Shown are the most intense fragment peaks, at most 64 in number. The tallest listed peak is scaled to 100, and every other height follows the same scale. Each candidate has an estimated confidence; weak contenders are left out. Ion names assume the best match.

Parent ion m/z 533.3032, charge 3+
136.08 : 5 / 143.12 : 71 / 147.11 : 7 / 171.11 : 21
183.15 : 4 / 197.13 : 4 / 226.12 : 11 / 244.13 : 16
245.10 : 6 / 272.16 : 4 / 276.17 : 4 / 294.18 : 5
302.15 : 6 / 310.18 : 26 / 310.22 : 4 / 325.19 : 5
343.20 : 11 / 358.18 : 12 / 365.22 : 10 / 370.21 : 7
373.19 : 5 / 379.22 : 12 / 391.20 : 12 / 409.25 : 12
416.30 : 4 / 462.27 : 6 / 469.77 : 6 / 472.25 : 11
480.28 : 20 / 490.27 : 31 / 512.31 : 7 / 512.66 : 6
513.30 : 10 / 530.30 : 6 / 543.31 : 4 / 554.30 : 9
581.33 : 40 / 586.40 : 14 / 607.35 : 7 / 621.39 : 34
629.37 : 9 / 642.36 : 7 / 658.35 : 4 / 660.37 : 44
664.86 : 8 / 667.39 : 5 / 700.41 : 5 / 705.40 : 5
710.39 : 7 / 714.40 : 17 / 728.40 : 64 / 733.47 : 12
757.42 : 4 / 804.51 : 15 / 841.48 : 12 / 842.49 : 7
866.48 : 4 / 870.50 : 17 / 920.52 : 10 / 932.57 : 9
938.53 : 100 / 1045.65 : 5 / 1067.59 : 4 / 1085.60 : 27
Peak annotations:
  147.11 y1 +K
  310.18 y2 +Y
  409.25 y3 +V
  480.28 y4 +A
  581.33 y5 +T
  728.40 y6 +F
  841.48 y7 +L
  938.53 y8 +P
  469.77 y8(2+)
  1085.60 y9 +F
  543.31 y9(2+)
  607.35 y10(2+) +K
  664.86 y11(2+) +D
  714.40 y12(2+) +V
  171.11 b2 +GL
  513.30 b5 +VDK
  660.37 b6 +F
  757.42 b7 +P
  379.22 b7(2+)
  870.50 b8 +L
  462.27 y4-H2O
  710.39 y6-H2O
  920.52 y8-H2O
  1067.59 y9-H2O
  705.40 y12-H2O(2+)
  642.36 b6-H2O
  370.21 b7-H2O(2+)
  143.12 a2
  244.13 int(DK)
  272.16 int(TAV)
  276.17 int(KF)
  343.20 int(VDK)
  391.20 int(DKF)
  490.27 int(VDKF)
  530.30 int(PLFTA)
  629.37 int(PLFTAV)
  136.08 imm. Y
What it could be:
1. GLVDKFPLFTAVYK (prob. 99%)
Modified residues: none | Theoretical neutral mass: 1596.8916 Da | Precursor mass error: -2.4 ppm | Explained intensity: 75% | Bonds covered: 12 of 13 | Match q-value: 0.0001 | Protein match: Glycerol-3-phosphate dehydrogenase [NAD(+)], cytoplasmic (Gpd1, P13707)
Probably co-isolated: M(+15.99)PIPVIQAFGILKR/3 at m/z 533.65, with b2 245.10, b3 358.18, y3 416.30, b5 554.30, y5 586.40, b6 667.39, y6 733.47, y7 804.51, b8 866.48, y8 932.57, y9 1045.65

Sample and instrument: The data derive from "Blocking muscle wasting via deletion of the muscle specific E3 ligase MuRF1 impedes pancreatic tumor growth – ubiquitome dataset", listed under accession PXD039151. Species sampled: Mus musculus. Experimental condition: material: tibialis anterior muscle (pooled); extract: diGly (K-ε-GG) ubiquitin remnant peptide enrichment. Proteolytic enzyme: trypsin. Instrument used: Orbitrap Fusion Lumos. Fragmentation used: HCD.